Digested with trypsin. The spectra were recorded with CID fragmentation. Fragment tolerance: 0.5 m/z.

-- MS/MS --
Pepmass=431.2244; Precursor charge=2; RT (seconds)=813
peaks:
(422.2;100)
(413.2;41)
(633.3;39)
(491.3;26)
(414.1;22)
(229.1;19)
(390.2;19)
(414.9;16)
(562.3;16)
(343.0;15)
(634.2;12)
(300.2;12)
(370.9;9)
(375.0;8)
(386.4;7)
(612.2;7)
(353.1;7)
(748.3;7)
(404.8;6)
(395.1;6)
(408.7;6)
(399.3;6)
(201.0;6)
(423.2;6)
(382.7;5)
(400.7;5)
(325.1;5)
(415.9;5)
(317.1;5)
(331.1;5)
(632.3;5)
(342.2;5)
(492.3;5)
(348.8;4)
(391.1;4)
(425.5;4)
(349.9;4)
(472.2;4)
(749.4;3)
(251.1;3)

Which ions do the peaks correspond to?
422.2 p-H2O^2
633.3 y6
491.3 y4
229.1 b2
390.2 y3
562.3 y5
634.2 y6+i
300.2 b3
353.1 b4-H2O
748.3 y7
201.0 a2
317.1 y6^2
492.3 y4+i
391.1 y3+i
472.2 b5
749.4 y7+i

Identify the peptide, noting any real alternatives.
- IDAATTNR	98%